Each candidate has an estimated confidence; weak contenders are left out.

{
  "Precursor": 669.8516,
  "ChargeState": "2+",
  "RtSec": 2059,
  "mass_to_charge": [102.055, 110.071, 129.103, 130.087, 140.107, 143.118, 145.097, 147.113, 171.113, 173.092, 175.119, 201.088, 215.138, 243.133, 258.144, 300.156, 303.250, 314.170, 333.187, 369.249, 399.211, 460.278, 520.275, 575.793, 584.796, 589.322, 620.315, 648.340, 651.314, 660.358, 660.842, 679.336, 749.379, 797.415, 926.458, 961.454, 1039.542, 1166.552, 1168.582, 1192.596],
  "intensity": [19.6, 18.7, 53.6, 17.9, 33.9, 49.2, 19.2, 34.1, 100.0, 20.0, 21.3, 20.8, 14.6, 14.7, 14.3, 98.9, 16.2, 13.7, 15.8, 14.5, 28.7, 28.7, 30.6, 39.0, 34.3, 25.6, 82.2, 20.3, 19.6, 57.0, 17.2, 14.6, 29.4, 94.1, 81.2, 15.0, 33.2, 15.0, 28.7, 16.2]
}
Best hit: VAEIEHAEK(prop)EK, highly likely
Theoretical neutral mass: 1337.6827 Da
Precursor error: +4.4 ppm
Explained intensity: 83%
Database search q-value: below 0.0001
Protein match: T-complex protein 1 subunit beta (CCT2, P78371)
Residues whose order the peaks leave open: K9-E10
Peak assignments:
* 147.113 = y1
* 460.278 = y3
* 589.322 = y4
* 660.358 = y5
* 797.415 = y6
* 399.211 = y6^2+
* 926.458 = y7
* 1039.542 = y8
* 520.275 = y8^2+
* 1168.582 = y9
* 584.796 = y9^2+
* 620.315 = y10^2+
* 171.113 = b2
* 300.156 = b3
* 679.336 = b6
* 1192.596 = b10
* 129.103 = y1-H2O
* 130.087 = y1-NH3
* 258.144 = y2-H2O
* 575.793 = y9-H2O^2+
* 143.118 = a2
* 660.842 = parent-H2O^2+
* 173.092 = int. AE-CO
* 201.088 = int. AE
* 215.138 = int. EI-CO
* 243.133 = int. EI
* 314.170 = int. EK(prop)
* 102.055 = Imm-E
* 110.071 = Imm-H

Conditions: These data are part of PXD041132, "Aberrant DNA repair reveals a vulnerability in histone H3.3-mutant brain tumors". In terms of species, the sample is from Homo sapiens. Sample conditions: strain: U2OS; material: cells (histone gel bands from total extract). Digested with trypsin. The mass spectrometer used was Q Exactive HF, with HCD as the fragmentation method.